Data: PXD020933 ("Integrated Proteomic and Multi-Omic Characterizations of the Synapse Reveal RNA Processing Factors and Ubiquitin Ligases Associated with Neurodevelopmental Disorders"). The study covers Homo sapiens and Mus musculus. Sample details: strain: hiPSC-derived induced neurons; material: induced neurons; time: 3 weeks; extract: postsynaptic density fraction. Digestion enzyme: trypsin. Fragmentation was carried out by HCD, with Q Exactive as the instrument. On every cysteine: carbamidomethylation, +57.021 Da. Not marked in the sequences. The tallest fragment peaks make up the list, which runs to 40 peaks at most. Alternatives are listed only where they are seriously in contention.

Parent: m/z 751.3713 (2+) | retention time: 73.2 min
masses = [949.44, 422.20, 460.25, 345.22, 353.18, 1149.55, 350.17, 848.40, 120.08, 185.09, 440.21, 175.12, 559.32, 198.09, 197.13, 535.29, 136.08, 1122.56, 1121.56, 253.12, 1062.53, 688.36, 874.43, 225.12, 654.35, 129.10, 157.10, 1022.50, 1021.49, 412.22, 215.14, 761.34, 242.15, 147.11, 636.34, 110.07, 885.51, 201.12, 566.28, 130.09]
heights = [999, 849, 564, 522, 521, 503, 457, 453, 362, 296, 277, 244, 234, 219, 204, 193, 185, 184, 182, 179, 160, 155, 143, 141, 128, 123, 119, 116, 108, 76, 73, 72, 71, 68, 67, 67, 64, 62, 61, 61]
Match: [Gln->pyro-Glu]-QIQSLTCEVDGLR, firm, 99%
Formula: C62H104N18O23S; Theoretical neutral mass: 1500.7242 Da; Error: +2.5 ppm; Explained intensity: 69%; Bonds covered: 10 of 12; Measured neutral mass: 1500.728 Da; Order taken from the database: Q1-I2, G11-L12
Explained peaks: 175.12 y(1) +R; 345.22 y(3) +GL; 460.25 y(4) +D; 559.32 y(5) +V; 688.36 y(6) +E; 848.40 y(7) +C; 949.44 y(8) +T; 1062.53 y(9) +L; 1149.55 y(10) +S; 225.12 b(2) +[Gln->pyro-Glu]-QI; 353.18 b(3) +Q; 440.21 b(4) +S; 654.35 b(6) +LT; 566.28 y(10)-H2O++; 422.20 b(4)-H2O; 535.29 b(5)-H2O; 636.34 b(6)-H2O; 197.13 a(2); 412.22 a(4); 201.12 int(SL); 215.14 int(LT); 242.15 int(IQ)